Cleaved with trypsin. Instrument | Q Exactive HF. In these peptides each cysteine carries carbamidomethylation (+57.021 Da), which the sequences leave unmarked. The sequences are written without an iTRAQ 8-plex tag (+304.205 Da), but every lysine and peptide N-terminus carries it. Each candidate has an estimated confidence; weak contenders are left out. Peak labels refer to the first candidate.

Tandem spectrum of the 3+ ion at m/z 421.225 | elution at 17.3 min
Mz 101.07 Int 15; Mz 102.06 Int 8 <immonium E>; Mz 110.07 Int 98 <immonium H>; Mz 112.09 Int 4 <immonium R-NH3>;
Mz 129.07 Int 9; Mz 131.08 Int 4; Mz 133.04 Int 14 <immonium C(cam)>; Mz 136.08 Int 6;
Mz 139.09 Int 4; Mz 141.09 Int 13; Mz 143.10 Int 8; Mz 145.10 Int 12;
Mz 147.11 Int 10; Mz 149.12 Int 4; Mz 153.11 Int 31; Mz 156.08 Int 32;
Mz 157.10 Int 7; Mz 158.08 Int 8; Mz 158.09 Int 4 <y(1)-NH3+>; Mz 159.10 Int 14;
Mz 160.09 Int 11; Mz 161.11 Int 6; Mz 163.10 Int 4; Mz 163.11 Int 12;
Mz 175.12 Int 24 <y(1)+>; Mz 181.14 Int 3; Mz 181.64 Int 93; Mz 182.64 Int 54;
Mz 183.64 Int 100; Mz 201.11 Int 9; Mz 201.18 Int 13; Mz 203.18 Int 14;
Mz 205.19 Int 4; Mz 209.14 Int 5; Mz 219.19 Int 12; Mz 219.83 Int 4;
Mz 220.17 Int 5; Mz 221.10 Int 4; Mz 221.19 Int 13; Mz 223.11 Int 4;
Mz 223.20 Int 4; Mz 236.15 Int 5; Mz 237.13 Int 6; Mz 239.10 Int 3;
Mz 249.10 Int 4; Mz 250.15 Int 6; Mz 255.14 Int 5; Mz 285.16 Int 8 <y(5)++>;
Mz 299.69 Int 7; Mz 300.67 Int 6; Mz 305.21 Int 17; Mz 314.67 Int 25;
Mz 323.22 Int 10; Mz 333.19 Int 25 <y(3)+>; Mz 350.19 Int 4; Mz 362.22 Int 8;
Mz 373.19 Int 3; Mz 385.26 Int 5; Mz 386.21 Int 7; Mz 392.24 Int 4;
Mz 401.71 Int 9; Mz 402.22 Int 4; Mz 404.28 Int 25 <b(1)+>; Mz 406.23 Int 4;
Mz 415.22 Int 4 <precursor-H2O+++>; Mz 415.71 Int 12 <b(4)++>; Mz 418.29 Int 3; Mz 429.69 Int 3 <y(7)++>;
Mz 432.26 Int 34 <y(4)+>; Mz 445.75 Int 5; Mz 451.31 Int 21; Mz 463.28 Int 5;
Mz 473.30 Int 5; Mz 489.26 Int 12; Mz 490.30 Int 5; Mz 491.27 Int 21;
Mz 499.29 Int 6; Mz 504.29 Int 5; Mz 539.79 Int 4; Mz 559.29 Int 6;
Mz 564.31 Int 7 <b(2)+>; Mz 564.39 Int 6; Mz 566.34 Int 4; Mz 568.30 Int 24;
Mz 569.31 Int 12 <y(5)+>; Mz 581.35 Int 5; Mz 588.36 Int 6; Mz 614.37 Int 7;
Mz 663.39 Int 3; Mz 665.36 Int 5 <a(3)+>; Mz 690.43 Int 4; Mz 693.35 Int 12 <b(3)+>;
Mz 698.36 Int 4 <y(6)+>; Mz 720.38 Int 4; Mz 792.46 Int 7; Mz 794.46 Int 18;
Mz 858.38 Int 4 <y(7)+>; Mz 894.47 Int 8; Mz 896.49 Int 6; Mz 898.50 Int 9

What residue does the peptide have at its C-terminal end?
Arginine, i.e. R.

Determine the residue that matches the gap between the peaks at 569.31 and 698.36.
It works out to 129.05, which fits glutamate (E) (residue mass 129.04).

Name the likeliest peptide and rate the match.
VCEHVGTR
Assignment confidence: 0.99